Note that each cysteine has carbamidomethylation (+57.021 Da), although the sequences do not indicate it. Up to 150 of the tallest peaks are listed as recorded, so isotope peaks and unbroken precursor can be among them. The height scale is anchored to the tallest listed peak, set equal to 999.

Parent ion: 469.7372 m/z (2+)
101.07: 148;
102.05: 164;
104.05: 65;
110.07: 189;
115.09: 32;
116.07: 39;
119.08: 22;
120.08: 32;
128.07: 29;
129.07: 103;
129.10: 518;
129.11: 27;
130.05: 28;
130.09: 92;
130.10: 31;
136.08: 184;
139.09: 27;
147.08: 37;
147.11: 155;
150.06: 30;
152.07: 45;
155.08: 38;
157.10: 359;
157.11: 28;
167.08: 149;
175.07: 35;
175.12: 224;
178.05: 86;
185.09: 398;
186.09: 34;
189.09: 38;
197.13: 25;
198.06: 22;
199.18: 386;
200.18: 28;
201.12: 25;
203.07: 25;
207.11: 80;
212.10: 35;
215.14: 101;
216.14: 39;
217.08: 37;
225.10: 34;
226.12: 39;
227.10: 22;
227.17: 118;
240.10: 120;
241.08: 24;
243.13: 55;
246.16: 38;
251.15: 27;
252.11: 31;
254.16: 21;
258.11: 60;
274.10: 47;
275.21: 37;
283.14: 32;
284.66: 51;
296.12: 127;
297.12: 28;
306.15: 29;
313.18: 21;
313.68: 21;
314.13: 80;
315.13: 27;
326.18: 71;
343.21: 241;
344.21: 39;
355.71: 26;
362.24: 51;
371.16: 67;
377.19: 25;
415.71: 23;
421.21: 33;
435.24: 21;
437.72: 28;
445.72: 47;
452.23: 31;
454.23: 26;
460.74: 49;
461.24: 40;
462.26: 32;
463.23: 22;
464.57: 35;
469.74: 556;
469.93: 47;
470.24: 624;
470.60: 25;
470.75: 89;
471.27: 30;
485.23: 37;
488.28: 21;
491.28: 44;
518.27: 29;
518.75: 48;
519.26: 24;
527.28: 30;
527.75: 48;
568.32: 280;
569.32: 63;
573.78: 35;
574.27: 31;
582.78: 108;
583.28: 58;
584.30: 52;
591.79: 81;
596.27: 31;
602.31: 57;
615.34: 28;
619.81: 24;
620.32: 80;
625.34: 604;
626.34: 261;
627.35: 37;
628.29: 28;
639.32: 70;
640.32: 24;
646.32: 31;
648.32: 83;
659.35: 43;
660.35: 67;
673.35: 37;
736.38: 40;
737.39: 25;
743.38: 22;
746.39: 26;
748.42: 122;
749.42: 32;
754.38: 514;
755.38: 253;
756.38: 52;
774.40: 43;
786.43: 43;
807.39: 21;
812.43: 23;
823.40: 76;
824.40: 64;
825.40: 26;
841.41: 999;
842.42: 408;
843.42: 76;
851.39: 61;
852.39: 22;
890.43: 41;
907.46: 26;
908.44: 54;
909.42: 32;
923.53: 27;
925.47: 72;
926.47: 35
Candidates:
  PSEGPQPAR: confident, 99%
Modifications: none | Chemical formula: C39H63N13O14 | Intensity explained: 56% | Bond coverage: 7 of 8 | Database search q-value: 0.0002 | Measured neutral mass: 937.460 Da | Order not shown by the fragments: P5-Q6
Matched peaks:
* 101.07 = Q immonium
* 102.05 = E immonium
* 129.11 = R immonium
* 155.08 = int. GP
* 157.10 = a2
* 167.08 = b2-18
* 175.12 = y1
* 185.09 = b2
* 186.09 = b2 13C
* 189.09 = int. SE-28
* 217.08 = int. SE
* 226.12 = int. PQ
* 246.16 = y2
* 274.10 = int. SEG
* 283.14 = int. GPQ
* 284.66 = y5^2
* 296.12 = b3-18
* 297.12 = b3-18 13C
* 313.18 = y6^2
* 314.13 = b3
* 326.18 = y3-17
* 343.21 = y3
* 344.21 = y3 13C
* 371.16 = b4
* 421.21 = y8^2
* 469.74 = p^2
* 470.24 = p^2 13C
* 568.32 = y5
* 569.32 = y5 13C
* 596.27 = b6
* 625.34 = y6
* 626.34 = y6 13C
* 627.35 = y6 13C2
* 736.38 = y7-18
* 754.38 = y7
* 755.38 = y7 13C
* 756.38 = y7 13C2
* 823.40 = y8-18
* 824.40 = y8-18 13C
* 825.40 = y8-18 13C2
* 841.41 = y8
* 842.42 = y8 13C
* 843.42 = y8 13C2

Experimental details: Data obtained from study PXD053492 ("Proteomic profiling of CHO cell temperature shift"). The sample was prepared from Cricetulus griseus. Recorded for this sample: strain: CHO-K1 (monoclonal antibody producing); material: cells; medium: SFM-II; treatment: 37 °C (no shift). The proteins underwent trypsin digestion. Setup: Orbitrap Eclipse, HCD.